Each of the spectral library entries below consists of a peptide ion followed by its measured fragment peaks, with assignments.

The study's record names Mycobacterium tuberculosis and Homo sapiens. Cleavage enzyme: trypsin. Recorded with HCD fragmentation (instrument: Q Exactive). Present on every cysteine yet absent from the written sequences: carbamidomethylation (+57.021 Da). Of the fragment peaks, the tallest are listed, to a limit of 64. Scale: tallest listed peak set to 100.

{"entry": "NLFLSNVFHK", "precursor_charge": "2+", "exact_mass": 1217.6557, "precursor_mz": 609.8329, "mz_array": [101.0714,110.0712,120.0806,129.0657,129.1021,130.0649,130.0859,132.1016,133.0605,136.0753,141.1016,143.1175,147.1123,155.1174,156.0767,159.0911,171.1120,173.1278,175.1184,183.1124,185.1644,189.1227,199.1797,200.1387,201.1228,213.1596,227.1742,228.1335,233.1640,237.1227,240.1330,244.0921,244.1652,258.1436,261.1592,266.1606,284.1707,285.1324,301.1497,316.1639,355.2323,358.1722,375.2029,431.2392,557.2733,585.2731,641.3634,644.3520,677.3602,680.3138,725.3922,731.3806,760.3740,781.9283,844.4669,845.4532,855.4335,863.4455,875.4048,877.4756,946.4368,957.5757,974.5029,991.5314], "intensity_array": [6,21,80,5,22,6,10,9,9,15,8,54,16,19,5,8,14,32,5,22,12,11,13,100,16,8,5,29,25,8,7,19,9,7,7,16,27,13,6,6,5,7,23,17,7,5,5,5,5,5,5,28,6,5,25,8,5,7,5,9,5,5,5,31], "ann": ["","H immonium","F immonium","","y1-H2O","","y1-NH3","","","","","","y1","","","","","int(LS-CO)","","int(LS-H2O)","","","","a2","int(LS)","","","b2","int(LF-CO)","","","","","","int(LF)","y2-H2O","y2","int(FH)","int(SNV)","","","b3-NH3","b3","y3","","","","y5","","","","y6","","","y7","","","","","","","","y8-NH3","y8"]}
Match confidence: confident

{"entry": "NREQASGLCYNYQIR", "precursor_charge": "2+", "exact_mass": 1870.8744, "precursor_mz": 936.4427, "mz_array": [101.0712,104.0443,104.0522,104.1000,104.1080,104.1556,104.1635,112.0870,115.0867,116.0703,133.0430,136.0754,156.1129,158.0921,159.0911,175.1185,212.1019,237.0980,254.1239,269.1232,271.1506,271.1765,278.1139,288.2019,292.1279,383.1681,400.1935,416.2590,438.1436,511.2273,528.2524,571.2908,579.3245,582.2614,599.2892,686.3192,693.3627,728.8141,743.3395,828.4322,856.4252,890.9383,918.9162,919.4198,927.4312,927.9301,1016.4603,1129.5443,1151.5148,1186.5660,1265.5585,1273.5994,1275.5845,1293.5665,1344.6383,1346.6074,1428.6150,1456.6388,1472.6877,1584.7065,1585.6788,1601.7279,1669.7991,1698.7516], "intensity_array": [10,21,24,17,22,10,12,7,7,7,8,41,7,15,19,70,11,12,39,6,18,9,8,10,11,15,15,10,7,7,9,7,13,7,10,8,8,10,7,10,28,7,10,16,14,100,34,7,8,23,6,28,7,13,16,6,8,9,12,11,6,15,9,7], "ann": ["Q immonium","","","","","","","R-NH3 immonium","","","C(cam) immonium","Y immonium","","y1-NH3","","y1","","","b2-NH3","","b2","y2-NH3","int(YN)","y2","int(YQ)","b3-NH3","b3","y3","int(CYN)","b4-NH3","b4","a5","y4","b5-NH3","b5","b6","y5","b12^2+","b7","a8","b8","","","","precursor-H2O^2+","precursor-NH3^2+","b9","y8","","y9","","y10","","b11","y11","","","b12","y12","b13","","y13","",""]}
Match confidence: confident